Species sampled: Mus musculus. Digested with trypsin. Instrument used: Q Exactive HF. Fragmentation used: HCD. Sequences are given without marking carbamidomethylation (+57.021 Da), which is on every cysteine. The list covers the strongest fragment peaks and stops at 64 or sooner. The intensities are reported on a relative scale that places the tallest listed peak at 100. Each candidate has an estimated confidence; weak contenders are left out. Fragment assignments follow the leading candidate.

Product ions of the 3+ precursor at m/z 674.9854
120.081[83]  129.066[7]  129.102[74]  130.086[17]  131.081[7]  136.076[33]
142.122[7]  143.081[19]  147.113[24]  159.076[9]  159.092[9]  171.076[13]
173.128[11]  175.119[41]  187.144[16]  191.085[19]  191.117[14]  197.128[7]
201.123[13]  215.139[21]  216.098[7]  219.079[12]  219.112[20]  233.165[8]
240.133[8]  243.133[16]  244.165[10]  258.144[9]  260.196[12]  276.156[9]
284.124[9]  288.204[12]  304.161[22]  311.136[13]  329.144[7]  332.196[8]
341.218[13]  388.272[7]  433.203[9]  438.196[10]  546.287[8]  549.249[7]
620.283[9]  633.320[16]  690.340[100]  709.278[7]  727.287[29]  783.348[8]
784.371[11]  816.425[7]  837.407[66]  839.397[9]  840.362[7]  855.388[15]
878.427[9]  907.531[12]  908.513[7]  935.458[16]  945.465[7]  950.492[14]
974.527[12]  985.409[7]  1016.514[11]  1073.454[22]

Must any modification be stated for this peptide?
No modification to report.

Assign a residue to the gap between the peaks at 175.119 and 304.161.
The spacing comes out at 129.042. That corresponds to glutamate (E), residue mass 129.043.

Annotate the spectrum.
120.081 Imm-F
175.119 y1
191.085 a2
219.079 b2
240.133 int. GSL-H2O
258.144 int. GSL
304.161 y2
433.203 y3
438.196 int. PPGGE
546.287 y4
633.320 y5
690.340 y6
784.371 b8
837.407 y7
950.492 y8
1073.454 b11

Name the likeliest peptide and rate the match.
#1 SMKPPGGESSDLFGSLEER - 0.99

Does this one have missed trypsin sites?
It has none.